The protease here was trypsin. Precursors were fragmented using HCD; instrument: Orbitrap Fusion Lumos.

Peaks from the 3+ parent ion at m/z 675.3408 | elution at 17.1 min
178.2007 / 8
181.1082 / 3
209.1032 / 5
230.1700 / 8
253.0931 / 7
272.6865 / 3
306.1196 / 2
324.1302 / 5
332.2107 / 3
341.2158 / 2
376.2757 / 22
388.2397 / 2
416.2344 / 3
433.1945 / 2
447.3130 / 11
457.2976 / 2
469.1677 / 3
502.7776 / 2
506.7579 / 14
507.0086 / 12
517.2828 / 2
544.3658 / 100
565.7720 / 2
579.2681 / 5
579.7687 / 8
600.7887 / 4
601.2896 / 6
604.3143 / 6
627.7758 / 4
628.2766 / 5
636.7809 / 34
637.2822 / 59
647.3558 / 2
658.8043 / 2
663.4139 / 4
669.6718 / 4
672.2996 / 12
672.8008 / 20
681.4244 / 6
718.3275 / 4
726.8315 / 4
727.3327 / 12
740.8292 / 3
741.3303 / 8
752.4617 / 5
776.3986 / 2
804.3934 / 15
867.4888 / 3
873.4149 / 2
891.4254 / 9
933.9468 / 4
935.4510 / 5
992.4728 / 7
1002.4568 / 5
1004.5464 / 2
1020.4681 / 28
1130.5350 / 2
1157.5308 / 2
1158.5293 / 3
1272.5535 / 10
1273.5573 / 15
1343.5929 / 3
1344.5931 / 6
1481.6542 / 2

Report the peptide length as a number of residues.
A total of 15 residues.

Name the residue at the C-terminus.
Lysine (K)

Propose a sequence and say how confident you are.
(+229.16)-GETSAESEHDAHPAK(+229.16) (confident)

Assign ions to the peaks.
376.2757,y1
447.3130,y2
544.3658,y3
272.6865,y3²⁺
681.4244,y4
341.2158,y4²⁺
752.4617,y5
867.4888,y6
1004.5464,y7
502.7776,y7²⁺
416.2344,b2
517.2828,b3
604.3143,b4
804.3934,b6
891.4254,b7
1020.4681,b8
1157.5308,b9
579.2681,b9²⁺
1272.5535,b10
636.7809,b10²⁺
1343.5929,b11
672.2996,b11²⁺
740.8292,b12²⁺
663.4139,y4-H2O
873.4149,b7-H2O
1002.4568,b8-H2O
627.7758,b10-H2O²⁺
388.2397,a2
776.3986,a6
992.4728,a8
669.6718,precursor-NH3³⁺
181.1082,int(AH-CO)
209.1032,int(AH)
253.0931,int(HD)
324.1302,int(HDA)
469.1677,int(SEHD)
230.1700,whole tag
628.2766,b10-H2O²⁺ 13C
1158.5293,b9 13C
1273.5573,b10 13C

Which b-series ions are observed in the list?
b2, b3, b4, b6, b7, b8, b9, b10, b11 and b12.

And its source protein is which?
Na(+)/H(+) exchange regulatory cofactor NHE-RF3 (Pdzk1, Q9JIL4), residues 486 to 500.

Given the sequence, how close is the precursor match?
Since the calculated m/z is 675.3410, the error works out to -0.3 ppm.